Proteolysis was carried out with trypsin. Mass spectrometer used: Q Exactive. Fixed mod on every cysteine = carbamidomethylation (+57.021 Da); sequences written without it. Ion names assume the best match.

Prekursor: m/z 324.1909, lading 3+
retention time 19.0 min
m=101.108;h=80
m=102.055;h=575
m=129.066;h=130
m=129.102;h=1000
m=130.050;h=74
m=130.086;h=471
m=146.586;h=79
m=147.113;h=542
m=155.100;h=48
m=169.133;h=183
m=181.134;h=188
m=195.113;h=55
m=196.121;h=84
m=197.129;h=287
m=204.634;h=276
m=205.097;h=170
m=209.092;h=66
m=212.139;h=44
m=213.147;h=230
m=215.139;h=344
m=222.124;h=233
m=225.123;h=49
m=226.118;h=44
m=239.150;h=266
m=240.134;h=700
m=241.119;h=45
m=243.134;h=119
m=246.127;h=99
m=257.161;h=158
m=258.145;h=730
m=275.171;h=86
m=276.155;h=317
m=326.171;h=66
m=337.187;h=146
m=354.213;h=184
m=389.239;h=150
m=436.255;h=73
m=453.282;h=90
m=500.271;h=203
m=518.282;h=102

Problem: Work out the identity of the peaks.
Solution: 147.113 = y1, 276.155 = y2, 389.239 = y3, 518.282 = y4, 257.161 = b2, 354.213 = b3, 453.282 = b4, 129.102 = y1-18, 130.086 = y1-17, 258.145 = y2-18, 500.271 = y4-18, 239.150 = b2-18, 240.134 = b2-17, 337.187 = b3-17, 436.255 = b4-17, 101.108 = a1, 169.133 = PV-28 internal, 197.129 = PV internal, 215.139 = EI-28 internal, 225.123 = EI-18 internal, 226.118 = QP internal, 243.134 = EI internal, 326.171 = PVE internal, 102.055 = immonium E

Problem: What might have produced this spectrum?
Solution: KQPVEIEK
Assignment confidence: high